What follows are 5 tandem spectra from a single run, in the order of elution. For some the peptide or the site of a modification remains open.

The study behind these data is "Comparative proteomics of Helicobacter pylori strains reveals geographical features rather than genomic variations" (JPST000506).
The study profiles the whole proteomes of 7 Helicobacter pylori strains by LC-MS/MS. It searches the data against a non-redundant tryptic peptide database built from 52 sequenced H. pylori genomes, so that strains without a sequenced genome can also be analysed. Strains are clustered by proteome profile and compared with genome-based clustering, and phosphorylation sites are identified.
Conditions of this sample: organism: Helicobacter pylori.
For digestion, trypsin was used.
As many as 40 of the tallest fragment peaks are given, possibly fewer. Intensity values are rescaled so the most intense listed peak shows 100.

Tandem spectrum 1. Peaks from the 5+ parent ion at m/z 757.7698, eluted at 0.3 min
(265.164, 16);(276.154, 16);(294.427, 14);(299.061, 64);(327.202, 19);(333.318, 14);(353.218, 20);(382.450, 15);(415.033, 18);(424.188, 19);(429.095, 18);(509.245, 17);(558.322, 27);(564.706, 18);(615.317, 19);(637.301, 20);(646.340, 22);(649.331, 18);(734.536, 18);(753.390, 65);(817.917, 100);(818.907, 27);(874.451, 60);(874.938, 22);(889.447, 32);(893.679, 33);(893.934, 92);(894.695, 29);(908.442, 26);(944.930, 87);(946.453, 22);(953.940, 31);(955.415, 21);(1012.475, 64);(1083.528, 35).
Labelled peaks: 276.15 -> y2; 646.34 -> y6; 889.45 -> y8; 558.32 -> y10^2+; 753.39 -> y14^2+; 817.92 -> y15^2+; 874.45 -> y16^2+; 1083.53 -> y20^2+; 1012.48 -> y28^3+; 509.25 -> b5; 637.30 -> b6; 953.94 -> b18^2+; 944.93 -> b18-H2O^2+; 424.19 -> int SAHQ; 874.94 -> y16^2+ 13C
Rank 1: (cam)-GVSAHQITTGEAC(cam)HLEASMIEGAFDLLKDEGALEK
Estimated confidence: very weak, 30%
Alternative assignments: GVSAH(cam)QITTGEAC(cam)HLEASMIEGAFDLLKDEGALEK [very weak, 5%]; something else [moderate, 65%]
The peaks do not settle the modification site.
Precursor neutral mass: 3783.813 Da

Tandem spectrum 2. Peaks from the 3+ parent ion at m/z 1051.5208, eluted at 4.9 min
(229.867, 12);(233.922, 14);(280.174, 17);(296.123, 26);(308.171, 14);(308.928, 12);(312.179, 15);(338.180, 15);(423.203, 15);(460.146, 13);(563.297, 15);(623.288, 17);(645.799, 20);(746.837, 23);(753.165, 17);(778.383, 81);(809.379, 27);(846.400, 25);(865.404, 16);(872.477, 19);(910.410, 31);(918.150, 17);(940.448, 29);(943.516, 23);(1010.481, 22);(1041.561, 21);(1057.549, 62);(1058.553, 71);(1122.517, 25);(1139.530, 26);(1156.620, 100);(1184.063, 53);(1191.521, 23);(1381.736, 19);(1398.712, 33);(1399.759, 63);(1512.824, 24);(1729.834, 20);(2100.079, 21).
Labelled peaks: 312.18 -> y2; 872.48 -> y7; 943.52 -> y8; 1057.55 -> y9; 1156.62 -> y10; 1398.71 -> y12; 308.17 -> b2; 423.20 -> b3; 778.38 -> b6; 865.40 -> b7; 1122.52 -> b9; 1381.74 -> y12-NH3; 1191.52 -> b10-H2O; 645.80 -> b11-H2O^2+; 746.84 -> b13-H2O^2+; 280.17 -> a2; 1058.55 -> y9 13C
Rank 1: (cam)-HIDNQISQESVDSMIEIVNANFSLVHR
Estimated confidence: very weak, 25%
Alternative assignments: H(cam)IDNQISQESVDSMIEIVNANFSLVHR [very weak, 15%]; something else [weak, 60%]
The peaks do not settle the modification site.
Precursor neutral mass: 3151.541 Da

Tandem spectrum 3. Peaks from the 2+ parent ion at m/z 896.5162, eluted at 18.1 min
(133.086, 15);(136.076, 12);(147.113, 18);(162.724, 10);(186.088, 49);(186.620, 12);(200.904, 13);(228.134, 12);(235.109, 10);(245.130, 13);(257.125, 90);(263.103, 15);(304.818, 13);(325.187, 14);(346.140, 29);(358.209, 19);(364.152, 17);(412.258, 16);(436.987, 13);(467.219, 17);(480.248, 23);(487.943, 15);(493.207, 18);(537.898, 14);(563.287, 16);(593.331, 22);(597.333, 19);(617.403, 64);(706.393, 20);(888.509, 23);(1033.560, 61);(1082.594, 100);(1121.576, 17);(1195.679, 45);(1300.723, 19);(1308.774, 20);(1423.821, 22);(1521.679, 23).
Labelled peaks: 147.11 -> y1; 617.40 -> y5; 1195.68 -> y10; 1308.77 -> y11; 186.09 -> b2; 257.13 -> b3; 597.33 -> b6; 228.13 -> int LN; 245.13 -> int FP; 358.21 -> int PFI; 412.26 -> int ALNL
Rank 1: ANALNLIGFNFPFIIK
Estimated confidence: strong, 90%
PTMs: none | Precursor mass error: +5.3 ppm | Precursor neutral mass: 1791.018 Da

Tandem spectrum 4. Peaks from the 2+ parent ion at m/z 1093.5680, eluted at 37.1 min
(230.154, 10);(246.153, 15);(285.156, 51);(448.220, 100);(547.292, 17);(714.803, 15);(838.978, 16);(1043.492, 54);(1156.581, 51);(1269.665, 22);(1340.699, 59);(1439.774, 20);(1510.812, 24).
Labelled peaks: 246.15 -> y2; 1043.49 -> y9; 1156.58 -> y10; 1269.67 -> y11; 1340.70 -> y12; 1439.77 -> y13; 1510.81 -> y14; 285.16 -> b2; 448.22 -> b3; 547.29 -> b4
Rank 1: (cam)-LNYVEAVALISAHIMEEAR
Estimated confidence: moderate, 70%
Alternative assignments: something else [very weak, 30%]
Precursor neutral mass: 2185.121 Da

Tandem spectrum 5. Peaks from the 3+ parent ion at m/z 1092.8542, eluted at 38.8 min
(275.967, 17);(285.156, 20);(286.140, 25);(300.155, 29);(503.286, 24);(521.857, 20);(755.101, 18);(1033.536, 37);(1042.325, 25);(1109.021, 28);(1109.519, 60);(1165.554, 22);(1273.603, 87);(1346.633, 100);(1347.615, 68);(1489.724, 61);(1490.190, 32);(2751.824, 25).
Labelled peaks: 503.29 -> y4; 1033.54 -> y9; 1109.02 -> y19^2+; 1165.55 -> y20^2+; 1346.63 -> y23^2+; 300.16 -> b3; 1273.60 -> b23^2+; 286.14 -> int IGD; 1109.52 -> y19^2+ 13C
Rank 1: DAIGDLFSQITESAH(cam)TEEELSSQVEQLSR
Estimated confidence: very weak, 20%
Alternative assignments: DAIGDLFSQITESAHTEEE(cam)LSSQVEQLSR [very weak, 5%]; DAIGDLFSQITESAHTE(cam)EELSSQVEQLSR [very weak, 5%]; DAIGDLFSQITESAHTEE(cam)ELSSQVEQLSR [very weak, 5%]; something else [moderate, 65%]
The peaks do not settle the modification site.
Precursor neutral mass: 3275.541 Da